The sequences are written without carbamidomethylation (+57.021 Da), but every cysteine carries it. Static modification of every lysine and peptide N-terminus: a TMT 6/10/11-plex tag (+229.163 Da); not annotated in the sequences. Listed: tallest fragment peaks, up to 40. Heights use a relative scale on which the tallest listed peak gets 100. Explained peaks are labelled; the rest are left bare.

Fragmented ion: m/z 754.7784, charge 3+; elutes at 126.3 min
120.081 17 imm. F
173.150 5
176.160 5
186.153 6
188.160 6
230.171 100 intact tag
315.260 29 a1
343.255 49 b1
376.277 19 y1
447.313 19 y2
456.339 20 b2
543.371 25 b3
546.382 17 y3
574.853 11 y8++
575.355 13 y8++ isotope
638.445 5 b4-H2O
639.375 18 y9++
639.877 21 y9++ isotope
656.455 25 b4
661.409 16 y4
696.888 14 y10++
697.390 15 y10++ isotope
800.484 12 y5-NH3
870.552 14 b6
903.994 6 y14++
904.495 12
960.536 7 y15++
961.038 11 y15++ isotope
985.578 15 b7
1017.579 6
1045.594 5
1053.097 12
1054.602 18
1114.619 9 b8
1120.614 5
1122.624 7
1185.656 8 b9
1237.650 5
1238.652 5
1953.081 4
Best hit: LLSLVDDEAFIRDVAK, 99%
Modified residues: only the fixed ones
Chemical formula: C97[13C]8H174N22[15N]2O30
Calculated monoisotopic mass: 2261.3037 Da
Precursor error: +4.3 ppm
Matched intensity: 84%
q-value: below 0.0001
Source protein: Glycogen phosphorylase, brain form (Pygb, Q8CI94)
Protein positions: 522-537
Taxon: Mus musculus

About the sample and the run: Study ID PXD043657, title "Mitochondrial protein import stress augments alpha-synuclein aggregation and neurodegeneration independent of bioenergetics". Sampled organism(s): Mus musculus. Recorded for this sample: material: spinal cord, Triton X-100 insoluble fraction; extract: 0.5% Triton X-100 insoluble fraction. Digestion of the proteins employed trypsin. Mass spectrometer: Orbitrap Fusion Lumos.